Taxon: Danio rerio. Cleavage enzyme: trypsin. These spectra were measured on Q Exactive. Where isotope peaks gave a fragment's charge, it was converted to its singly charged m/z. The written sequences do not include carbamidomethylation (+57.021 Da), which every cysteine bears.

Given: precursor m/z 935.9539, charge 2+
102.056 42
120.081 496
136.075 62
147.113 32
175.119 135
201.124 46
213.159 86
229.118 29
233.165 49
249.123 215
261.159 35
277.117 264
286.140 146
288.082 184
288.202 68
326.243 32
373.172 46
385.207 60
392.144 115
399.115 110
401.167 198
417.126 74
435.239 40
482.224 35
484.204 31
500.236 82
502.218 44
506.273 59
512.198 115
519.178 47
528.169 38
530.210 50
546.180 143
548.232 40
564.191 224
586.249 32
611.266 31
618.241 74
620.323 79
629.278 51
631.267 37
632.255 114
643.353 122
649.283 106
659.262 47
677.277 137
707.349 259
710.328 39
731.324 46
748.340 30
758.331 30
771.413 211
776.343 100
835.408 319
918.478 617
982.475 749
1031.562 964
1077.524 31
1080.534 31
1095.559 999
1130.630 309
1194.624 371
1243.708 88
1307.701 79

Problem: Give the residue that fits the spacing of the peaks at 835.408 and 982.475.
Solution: The gap is 147.067, which matches phenylalanine (F), residue mass 147.068.

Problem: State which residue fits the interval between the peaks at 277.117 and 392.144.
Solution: The interval measures 115.027 and matches aspartate (D), residue mass 115.027.

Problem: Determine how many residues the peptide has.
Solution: The peptide has 16 residues.

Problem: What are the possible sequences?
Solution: FEDGDLVLFQSNAM[Oxidation]LR [0.99]

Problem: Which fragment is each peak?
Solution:
1095.559,y9+
1031.562,y9-CH4SO+
982.475,y8+
918.478,y8-CH4SO+
120.081,imm. F
1194.624,y10+
835.408,y7+
1130.630,y10-CH4SO+
277.117,b2+
707.349,y6+
564.191,b5+
249.123,a2+
771.413,y7-CH4SO+
401.167,DGDL internal
288.082,DGD internal
286.140,GDL internal
546.180,b5-H2O+
677.277,b6+
175.119,y1+
643.353,y6-CH4SO+
392.144,b3+
649.283,a6+
776.343,b7+
1243.708,y11-CH4SO+
213.159,LV internal
1307.701,y11+
620.323,y5+
417.126,EDGD internal
288.202,y2+
385.207,GDLV internal
506.273,y4+
233.165,LF-CO internal
659.262,b6-H2O+
201.124,DL-CO internal
102.056,imm. E
435.239,y3+
261.159,LF internal
326.243,LVL internal
758.331,b7-H2O+
229.118,DL internal

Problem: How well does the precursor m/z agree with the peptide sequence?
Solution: A theoretical m/z of 935.9538 puts the error at +0.1 ppm.

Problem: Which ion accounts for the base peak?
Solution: m/z 1095.559 is due to y9+, that is, the last 9 residues (LFQSNAMLR), charge 1+.

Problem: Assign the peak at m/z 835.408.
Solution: The ion y7+ accounts for m/z 835.408: the last 7 residues (QSNAMLR), charge 1+.